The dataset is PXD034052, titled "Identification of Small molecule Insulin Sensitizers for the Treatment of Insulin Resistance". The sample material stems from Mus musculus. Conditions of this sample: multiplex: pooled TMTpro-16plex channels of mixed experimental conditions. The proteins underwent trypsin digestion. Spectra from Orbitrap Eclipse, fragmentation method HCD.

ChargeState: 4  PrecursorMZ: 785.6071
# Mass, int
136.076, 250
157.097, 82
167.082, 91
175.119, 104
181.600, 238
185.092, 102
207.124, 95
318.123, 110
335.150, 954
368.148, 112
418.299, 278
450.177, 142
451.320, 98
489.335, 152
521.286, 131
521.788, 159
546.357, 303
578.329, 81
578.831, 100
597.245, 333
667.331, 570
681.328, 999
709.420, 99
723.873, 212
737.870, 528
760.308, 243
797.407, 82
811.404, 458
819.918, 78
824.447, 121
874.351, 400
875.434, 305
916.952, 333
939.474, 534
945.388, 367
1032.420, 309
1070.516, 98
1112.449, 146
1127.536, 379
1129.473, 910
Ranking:
1. (tmtpro)-IAGYDDMGPHIFQTC(cam)PSANYFDC(cam)R - 99%
Mods: a TMTpro tag on the N-terminus, carbamidomethylation on C15 and carbamidomethylation on C23
Mass error: +1.1 ppm
Share of listed intensity explained: 82%
Species: Mus musculus
Termini: one end was not made by the enzyme
Order not shown by the fragments: P9-H10, T14-C15
Fragment assignments: y(1) = 175.119, y(2) = 335.150, y(3) = 450.177, y(4) = 597.245, y(5) = 760.308, y(6) = 874.351, y(7) = 945.388, y(8) = 1032.420, y(9) = 1129.473, b(1) = 418.299, b(2) = 489.335, b(3) = 546.357, b(4) = 709.420, b(5) = 824.447, b(6) = 939.474, b(7) = 1070.516, b(8) = 1127.536, b(10)++ = 681.328, b(11)++ = 737.870, b(12)++ = 811.404, b(13)++ = 875.434, y(2)-NH3 = 318.123, y(9)-NH3 = 1112.449, b(14)-H2O++ = 916.952, int. PS-CO = 157.097, int. PS-H2O = 167.082, int. PS = 185.092, immonium Y = 136.076